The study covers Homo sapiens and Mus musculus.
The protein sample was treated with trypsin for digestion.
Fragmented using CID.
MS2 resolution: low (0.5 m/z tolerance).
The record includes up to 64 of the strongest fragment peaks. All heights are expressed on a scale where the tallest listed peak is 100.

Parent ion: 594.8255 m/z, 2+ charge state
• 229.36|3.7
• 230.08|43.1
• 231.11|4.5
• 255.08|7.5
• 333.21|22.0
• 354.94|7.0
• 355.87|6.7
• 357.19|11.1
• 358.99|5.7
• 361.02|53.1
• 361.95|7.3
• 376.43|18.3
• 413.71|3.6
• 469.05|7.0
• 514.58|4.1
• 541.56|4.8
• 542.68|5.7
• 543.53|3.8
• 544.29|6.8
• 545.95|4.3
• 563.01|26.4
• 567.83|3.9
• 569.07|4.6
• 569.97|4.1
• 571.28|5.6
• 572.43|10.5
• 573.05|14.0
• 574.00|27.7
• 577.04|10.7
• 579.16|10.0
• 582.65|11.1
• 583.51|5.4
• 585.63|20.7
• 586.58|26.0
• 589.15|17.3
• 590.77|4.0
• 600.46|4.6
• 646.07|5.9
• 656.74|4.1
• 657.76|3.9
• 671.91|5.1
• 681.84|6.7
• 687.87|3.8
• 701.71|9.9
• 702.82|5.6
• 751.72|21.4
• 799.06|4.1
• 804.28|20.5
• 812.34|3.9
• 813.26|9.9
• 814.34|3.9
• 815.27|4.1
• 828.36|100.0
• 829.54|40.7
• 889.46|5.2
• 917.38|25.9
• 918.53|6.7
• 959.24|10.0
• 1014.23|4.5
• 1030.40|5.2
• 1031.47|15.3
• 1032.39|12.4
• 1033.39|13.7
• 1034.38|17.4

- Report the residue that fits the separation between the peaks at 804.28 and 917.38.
  The spacing comes out at 113.10. That corresponds to leucine or isoleucine (L/I), residue mass 113.08.

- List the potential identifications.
  (tmt)-MPMTNIPR
Confidence: good, 90%

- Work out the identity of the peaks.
  828.36 (y7); 361.02 (b1); 829.54 (y7 M+1); 917.38 (b6); 333.21 (a1); 585.63 (precursor-H2O++); 804.28 (b5); 589.15 (b3); 357.19 (y6-H2O++); 255.08 (y2-NH3); 361.95 (b1 M+1); 918.53 (b6 M+1); 571.28 (b3-H2O)

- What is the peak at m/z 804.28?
  The signal at m/z 804.28 is annotated b5: the first 5 residues (MPMTN), charge 1+.